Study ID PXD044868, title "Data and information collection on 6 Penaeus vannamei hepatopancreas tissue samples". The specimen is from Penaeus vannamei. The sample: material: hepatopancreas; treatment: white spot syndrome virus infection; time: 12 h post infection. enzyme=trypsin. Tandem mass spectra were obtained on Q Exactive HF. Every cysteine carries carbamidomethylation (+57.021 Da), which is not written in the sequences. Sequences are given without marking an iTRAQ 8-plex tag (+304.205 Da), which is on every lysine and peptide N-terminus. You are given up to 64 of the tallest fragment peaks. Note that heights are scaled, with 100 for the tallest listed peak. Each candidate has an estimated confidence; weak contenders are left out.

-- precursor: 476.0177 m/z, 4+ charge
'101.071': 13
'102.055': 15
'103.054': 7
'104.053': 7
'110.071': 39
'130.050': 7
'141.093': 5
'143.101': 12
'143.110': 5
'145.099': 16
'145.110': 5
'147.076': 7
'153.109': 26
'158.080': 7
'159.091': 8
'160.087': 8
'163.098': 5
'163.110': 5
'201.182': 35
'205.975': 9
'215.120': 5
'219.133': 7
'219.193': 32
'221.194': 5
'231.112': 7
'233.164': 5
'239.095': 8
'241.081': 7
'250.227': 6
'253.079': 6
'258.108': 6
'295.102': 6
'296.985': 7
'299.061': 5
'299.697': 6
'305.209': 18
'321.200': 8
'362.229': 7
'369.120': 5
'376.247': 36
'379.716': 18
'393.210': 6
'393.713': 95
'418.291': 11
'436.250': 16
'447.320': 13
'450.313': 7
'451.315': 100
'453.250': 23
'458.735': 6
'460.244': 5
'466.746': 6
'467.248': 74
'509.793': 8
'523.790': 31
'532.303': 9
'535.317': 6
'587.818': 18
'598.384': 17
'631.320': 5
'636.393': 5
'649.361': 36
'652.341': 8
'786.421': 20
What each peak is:
ion	m/z
Imm-Q	101.07
Imm-E	102.06
Imm-M	104.05
Imm-H	110.07
int(QE)	258.11
y2++	299.70
whole tag	305.21
b4++	393.71
b1	436.25
y1	451.32
b5-NH3++	458.74
b5++	467.25
b6++	523.79
b2	535.32
b7++	587.82
y2	598.38
b3	649.36
b8++	652.34
b4	786.42
Sequence: MVNHFIQEFK (99%)
Molecular formula: C74[13C]14H137N21[15N]2O21S
Calculated mass: 1900.0490 Da
Precursor neutral mass: 1900.042 Da
Order not fixed by the main ion series: none